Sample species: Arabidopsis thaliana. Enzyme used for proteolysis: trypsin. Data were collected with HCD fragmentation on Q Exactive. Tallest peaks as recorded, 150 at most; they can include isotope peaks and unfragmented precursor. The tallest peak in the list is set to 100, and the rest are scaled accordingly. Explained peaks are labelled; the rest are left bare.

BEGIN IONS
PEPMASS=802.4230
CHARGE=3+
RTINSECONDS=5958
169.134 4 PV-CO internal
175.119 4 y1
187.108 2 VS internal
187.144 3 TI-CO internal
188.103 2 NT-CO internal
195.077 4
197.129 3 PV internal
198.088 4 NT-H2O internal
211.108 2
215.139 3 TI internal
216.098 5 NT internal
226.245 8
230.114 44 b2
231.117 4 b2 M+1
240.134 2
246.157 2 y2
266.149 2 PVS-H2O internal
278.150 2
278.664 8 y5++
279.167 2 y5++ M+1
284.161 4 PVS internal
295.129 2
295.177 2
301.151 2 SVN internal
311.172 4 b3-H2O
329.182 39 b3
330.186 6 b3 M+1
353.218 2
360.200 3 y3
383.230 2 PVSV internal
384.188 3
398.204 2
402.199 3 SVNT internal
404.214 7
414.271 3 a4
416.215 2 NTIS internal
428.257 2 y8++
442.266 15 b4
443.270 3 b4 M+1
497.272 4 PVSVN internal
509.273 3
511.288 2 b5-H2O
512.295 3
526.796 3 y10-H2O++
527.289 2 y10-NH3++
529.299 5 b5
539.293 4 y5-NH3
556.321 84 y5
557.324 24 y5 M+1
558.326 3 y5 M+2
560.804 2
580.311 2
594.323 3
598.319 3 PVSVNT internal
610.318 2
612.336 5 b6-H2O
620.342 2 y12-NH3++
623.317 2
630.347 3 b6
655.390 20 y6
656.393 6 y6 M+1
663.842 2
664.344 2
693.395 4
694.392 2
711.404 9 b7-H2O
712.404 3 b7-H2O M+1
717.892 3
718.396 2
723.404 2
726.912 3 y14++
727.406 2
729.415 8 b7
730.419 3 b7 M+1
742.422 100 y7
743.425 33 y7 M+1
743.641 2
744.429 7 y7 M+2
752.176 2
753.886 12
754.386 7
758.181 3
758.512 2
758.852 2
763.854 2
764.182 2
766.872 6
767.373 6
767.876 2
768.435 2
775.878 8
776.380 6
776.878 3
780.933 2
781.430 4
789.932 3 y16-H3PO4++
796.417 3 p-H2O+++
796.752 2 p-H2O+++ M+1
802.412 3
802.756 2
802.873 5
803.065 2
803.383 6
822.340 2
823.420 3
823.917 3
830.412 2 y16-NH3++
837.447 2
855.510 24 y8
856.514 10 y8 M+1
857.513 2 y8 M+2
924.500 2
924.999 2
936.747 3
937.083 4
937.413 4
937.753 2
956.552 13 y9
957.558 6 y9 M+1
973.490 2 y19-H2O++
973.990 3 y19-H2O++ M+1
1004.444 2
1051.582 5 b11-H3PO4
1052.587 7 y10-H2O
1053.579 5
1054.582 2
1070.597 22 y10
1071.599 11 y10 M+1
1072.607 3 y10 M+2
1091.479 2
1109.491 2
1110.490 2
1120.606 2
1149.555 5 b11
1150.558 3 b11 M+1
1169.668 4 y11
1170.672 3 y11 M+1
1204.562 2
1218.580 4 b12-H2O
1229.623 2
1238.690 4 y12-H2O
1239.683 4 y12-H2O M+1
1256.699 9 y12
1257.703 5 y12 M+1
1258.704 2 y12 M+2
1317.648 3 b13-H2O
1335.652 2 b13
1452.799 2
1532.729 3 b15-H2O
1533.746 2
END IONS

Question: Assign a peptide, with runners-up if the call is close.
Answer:
1. TQVISTVGS(+79.97)PVSVNTISVPVNAR 99%